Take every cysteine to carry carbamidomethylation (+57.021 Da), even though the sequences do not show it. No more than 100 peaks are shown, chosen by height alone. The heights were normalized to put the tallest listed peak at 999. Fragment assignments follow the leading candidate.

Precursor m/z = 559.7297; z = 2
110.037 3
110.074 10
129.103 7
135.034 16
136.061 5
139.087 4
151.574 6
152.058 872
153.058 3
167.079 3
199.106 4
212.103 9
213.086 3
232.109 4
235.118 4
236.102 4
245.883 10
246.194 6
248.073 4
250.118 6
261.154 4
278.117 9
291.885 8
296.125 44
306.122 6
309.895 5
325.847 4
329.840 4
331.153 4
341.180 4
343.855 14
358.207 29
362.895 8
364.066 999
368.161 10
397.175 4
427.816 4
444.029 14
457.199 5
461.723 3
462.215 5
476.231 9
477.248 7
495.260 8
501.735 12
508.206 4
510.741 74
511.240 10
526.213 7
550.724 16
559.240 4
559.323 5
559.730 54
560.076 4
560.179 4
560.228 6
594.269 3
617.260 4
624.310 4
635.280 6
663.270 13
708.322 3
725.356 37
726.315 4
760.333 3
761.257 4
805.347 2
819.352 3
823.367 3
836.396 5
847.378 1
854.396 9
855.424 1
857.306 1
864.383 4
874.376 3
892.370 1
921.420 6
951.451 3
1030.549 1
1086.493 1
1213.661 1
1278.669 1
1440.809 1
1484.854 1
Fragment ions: y2 +NK (261.154) | y3 +P (358.207) | y4 +H (495.260) | y5 +E (624.310) | y6 +T (725.356) | y7 +E (854.396) | y8 +P (951.451) | y8(2+) (476.231) | b6 (761.257) | y1-H2O (129.103) | y3-NH3 (341.180) | y6-NH3 (708.322) | y7-H2O (836.396) | b2-H3PO4 (167.079) | b3-H3PO4 (296.125) | b4-H3PO4 (397.175) | b5-H3PO4 (526.213) | b6-H3PO4 (663.270) | b7-H3PO4 (760.333) | b8-H3PO4 (874.376) | precursor-H3PO4(2+) (510.741) | precursor-H2O(2+) (550.724) | precursor(2+) (559.730) | imm(H) (110.074) | precursor-H3PO4(2+)+i (511.240) | precursor(2+)+i (560.228)
Assignment: S[Phospho]PETEHPNK
Probability: 0.90
Runners-up: -
Modifications: phosphorylation on S1; Calculated monoisotopic mass: 1117.4441 Da; Error: +0.7 ppm; Matched intensity: 15%; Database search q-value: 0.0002; Precursor neutral mass: 1117.445 Da; Stretches of unproven order: N8-K9

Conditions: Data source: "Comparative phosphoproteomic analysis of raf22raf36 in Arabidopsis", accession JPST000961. Organism: Arabidopsis thaliana. Digest: trypsin. The data come from TripleTOF 5600.